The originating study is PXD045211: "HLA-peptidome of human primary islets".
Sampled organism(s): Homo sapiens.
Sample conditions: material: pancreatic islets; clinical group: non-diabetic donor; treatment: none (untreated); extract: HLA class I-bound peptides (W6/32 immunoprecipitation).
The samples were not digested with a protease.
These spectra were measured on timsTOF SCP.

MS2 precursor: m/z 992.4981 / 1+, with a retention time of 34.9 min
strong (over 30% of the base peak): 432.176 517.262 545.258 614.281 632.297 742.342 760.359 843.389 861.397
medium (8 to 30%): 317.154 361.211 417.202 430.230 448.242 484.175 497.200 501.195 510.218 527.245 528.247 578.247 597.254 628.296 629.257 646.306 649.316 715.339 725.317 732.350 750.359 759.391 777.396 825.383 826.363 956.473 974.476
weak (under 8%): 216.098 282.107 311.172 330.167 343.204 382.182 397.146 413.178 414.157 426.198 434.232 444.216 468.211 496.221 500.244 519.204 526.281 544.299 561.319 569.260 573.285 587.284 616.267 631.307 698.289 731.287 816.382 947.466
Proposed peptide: SQTDLSQTI
Confidence in the match: 0.98
Competing matches: none
Modifications: none; Monoisotopic mass: 991.4822 Da; Precursor mass error: +8.7 ppm; Explained intensity: 65%; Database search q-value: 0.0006; Protein: Torsin-1A-interacting protein 1 (TOR1AIP1, Q5JTV8); Residues: 164-172; Protein's organism: Homo sapiens
What each peak is:
b2 216.098
b3 317.154
internal TDL 330.167
y3-H2O 343.204
y3 361.211
b4-H2O 414.157
internal TDLS 417.202
y4-H2O 430.230
b4 432.176
internal DLSQ 444.216
y4 448.242
a5 517.262
b5-H2O 527.245
y5-NH3 544.299
b5 545.258
y5 561.319
b6-H2O 614.281
b6 632.297
a7 732.350
b7-H2O 742.342
y7-H2O 759.391
b7 760.359
y7 777.396
b8-H2O 843.389
b8 861.397
precursor-H2O 974.476